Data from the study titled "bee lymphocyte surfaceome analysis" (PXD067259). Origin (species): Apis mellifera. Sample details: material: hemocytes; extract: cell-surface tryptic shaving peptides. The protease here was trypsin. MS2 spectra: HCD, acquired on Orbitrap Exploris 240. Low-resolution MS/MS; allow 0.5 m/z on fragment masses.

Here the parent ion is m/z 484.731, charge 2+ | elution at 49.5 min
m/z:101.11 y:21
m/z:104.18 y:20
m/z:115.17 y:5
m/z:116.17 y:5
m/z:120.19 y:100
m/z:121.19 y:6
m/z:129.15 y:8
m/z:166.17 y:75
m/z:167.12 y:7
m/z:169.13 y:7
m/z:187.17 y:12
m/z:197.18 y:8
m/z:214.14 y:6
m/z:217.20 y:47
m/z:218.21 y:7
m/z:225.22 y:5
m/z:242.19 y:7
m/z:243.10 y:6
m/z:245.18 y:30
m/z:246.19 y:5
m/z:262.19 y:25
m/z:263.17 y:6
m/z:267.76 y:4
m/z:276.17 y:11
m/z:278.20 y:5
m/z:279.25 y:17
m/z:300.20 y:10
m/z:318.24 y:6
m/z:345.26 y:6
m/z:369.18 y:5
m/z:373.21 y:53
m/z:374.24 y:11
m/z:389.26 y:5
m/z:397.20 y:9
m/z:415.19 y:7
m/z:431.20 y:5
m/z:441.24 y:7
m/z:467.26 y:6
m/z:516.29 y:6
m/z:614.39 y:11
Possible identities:
- EGMPFQLF | 0.98
Modifications: none | Elemental formula: C46H65N9O12S | Share of listed intensity explained: 48% | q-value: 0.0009 | Protein: Hexamerin 70a (Hex70a, A0A8U0WQF3) | Neutral mass: 967.447 Da | Residues whose order the peaks leave open: E1-G2, F5-Q6
Labelled peaks:
- Imm-M, 104.18
- Imm-F, 120.19
- y1, 166.17
- b2-H2O, 169.13
- b2, 187.17
- y2-NH3, 262.19
- y2, 279.25
- b3-H2O, 300.20
- b3, 318.24
- y3-H2O, 389.26
- b4-H2O, 397.20
- b4, 415.19